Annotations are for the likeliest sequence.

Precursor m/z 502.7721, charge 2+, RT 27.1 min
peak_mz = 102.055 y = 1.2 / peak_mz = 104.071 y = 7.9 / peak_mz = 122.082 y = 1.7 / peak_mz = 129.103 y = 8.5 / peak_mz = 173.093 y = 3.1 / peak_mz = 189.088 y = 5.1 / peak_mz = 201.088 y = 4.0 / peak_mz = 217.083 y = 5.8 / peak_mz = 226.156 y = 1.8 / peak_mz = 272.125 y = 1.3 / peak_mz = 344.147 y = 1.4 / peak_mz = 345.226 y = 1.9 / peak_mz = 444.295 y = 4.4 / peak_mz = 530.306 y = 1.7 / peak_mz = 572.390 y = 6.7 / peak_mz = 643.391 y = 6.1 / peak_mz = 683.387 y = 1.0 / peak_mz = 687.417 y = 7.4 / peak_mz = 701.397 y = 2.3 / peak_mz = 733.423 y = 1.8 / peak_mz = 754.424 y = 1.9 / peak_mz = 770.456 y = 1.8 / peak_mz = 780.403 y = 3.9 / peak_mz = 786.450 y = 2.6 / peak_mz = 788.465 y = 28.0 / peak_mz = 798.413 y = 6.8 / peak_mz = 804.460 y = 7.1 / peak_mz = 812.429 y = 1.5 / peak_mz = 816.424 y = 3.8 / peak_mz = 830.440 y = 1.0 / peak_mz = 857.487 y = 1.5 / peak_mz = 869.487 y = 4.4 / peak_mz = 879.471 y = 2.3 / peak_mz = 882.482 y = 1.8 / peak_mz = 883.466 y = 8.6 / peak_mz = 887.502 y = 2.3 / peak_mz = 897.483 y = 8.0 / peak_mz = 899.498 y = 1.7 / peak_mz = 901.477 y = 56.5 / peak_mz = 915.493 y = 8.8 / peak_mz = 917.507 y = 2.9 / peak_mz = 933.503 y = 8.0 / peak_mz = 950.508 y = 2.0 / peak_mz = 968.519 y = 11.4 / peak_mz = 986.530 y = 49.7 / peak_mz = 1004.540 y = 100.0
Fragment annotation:
345.226,y3 +VRA
444.295,y4 +V
572.390,y5 +K
687.417,y6 +D
788.465,y7 +T
917.507,y8 +E
217.083,b2 +SE
915.493,b8
770.456,y7-H2O
899.498,y8-H2O
272.125,b5-H2O 2+
897.483,b8-H2O
189.088,a2
887.502,a8
1004.540,parent
102.055,imm(E)
Interpretation: SETDKVVRA - 95%
Elemental formula: C41H73N13O16; Precursor mass error: -0.2 ppm; Share of listed intensity explained: 46%; Bonds covered: 7 of 8; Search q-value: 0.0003; From protein: Splicing regulator ARVCF (ARVCF, O00192); Location: 720-728; Organism: Homo sapiens

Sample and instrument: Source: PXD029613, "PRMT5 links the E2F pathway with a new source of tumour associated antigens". Sample organism: Homo sapiens. The sample: strain: HCT116; material: colon cancer cells. No protease step here; the peptides were measured undigested. The peptides were measured on Orbitrap Fusion Lumos.